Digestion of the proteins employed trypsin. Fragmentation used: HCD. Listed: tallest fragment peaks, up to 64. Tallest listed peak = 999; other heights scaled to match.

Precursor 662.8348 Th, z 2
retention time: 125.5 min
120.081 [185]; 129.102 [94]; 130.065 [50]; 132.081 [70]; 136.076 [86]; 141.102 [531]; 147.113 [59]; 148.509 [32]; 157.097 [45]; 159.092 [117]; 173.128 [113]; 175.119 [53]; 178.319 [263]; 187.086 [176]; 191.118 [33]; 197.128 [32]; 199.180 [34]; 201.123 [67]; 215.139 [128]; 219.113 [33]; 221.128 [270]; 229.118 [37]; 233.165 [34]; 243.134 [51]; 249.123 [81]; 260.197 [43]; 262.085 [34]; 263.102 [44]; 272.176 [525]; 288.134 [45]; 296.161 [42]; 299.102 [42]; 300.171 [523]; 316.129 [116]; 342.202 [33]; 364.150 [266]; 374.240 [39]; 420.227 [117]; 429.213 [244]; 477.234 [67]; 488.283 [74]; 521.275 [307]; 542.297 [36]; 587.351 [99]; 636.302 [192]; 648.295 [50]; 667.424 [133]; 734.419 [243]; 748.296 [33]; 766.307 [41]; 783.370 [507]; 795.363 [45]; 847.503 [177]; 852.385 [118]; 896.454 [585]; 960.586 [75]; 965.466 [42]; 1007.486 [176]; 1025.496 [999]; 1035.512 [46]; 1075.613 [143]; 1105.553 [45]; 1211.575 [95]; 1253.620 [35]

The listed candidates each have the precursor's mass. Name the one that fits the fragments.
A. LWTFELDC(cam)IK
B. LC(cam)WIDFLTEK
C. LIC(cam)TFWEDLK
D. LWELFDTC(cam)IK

It is D, LWELFDTC(cam)IK.

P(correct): 99%
Annotation:
* 1025.496 = y8
* 896.454 = y7
* 272.176 = a2
* 300.171 = b2
* 783.370 = y6
* 521.275 = y4
* 364.150 = internal-FDT
* 429.213 = b3
* 636.302 = y5
* 120.081 = F immonium
* 1007.486 = y8-H2O
* 215.139 = internal-EL-CO
* 420.227 = y3
* 159.092 = W immonium
* 316.129 = internal-WE
* 1211.575 = y9
* 129.102 = y1-H2O
* 477.234 = internal-LFDT
* 147.113 = y1
* 243.134 = internal-EL
* 288.134 = internal-WE-CO
* 263.102 = internal-FD
* 260.197 = y2
* 542.297 = b4
* 262.085 = internal-TC(cam)